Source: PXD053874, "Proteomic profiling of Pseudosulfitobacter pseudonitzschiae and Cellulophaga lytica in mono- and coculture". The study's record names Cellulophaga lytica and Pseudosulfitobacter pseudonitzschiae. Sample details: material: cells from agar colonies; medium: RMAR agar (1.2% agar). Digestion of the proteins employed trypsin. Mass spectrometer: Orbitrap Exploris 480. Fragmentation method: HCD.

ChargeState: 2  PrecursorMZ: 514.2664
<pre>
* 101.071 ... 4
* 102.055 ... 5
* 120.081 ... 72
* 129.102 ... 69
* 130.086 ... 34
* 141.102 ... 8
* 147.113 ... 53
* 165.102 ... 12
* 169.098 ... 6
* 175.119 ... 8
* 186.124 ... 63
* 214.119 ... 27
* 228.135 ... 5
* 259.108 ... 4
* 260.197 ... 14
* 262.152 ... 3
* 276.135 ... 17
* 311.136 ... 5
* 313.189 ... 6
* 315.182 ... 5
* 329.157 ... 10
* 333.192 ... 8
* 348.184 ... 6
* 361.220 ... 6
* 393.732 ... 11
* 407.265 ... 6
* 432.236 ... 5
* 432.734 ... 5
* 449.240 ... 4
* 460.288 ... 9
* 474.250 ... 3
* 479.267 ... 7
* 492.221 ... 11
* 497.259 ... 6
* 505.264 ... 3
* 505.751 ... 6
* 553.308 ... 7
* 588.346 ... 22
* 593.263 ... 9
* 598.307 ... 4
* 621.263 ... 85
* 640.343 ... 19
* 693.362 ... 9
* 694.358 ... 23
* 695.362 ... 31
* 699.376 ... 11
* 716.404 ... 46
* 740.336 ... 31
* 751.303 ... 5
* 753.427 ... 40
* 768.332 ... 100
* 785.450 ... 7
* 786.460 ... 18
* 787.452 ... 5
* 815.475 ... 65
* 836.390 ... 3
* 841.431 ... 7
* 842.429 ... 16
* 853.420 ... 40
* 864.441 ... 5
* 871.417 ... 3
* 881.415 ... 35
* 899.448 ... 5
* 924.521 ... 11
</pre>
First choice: RGDYEFIK
Match confidence: 99%
Other candidates: -
Mods: none; Matched intensity: 50%; Cleavages seen: 6 of 7; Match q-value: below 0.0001; From protein: Alpha/beta hydrolase fold protein (Celly_2013, F0RDS4); Residues: 131-138; Measured neutral mass: 1026.518 Da; Order not shown by the fragments: G2-D3
Assigned peaks: 768.33: b6, 621.26: b5, 120.08: immonium F, 129.10: y1-18, 147.11: y1, 853.42: a7, 881.42: b7, 130.09: y1-17, 740.34: a6, 260.20: y2, 699.38: y5, 492.22: b4, 329.16: b3, 407.27: y3, 505.75: precursor-17^2, 311.14: b5^2, 751.30: b6-17, 102.06: immonium E, 505.26: precursor-18^2, 871.42: y7
Likely also present: NVVQQVVSR [z=2] - 175.12: y1, 214.12: b2, 262.15: y2, 313.19: b3, 361.22: y3, 460.29: y4, 588.35: y5, 716.40: y6, 815.48: y7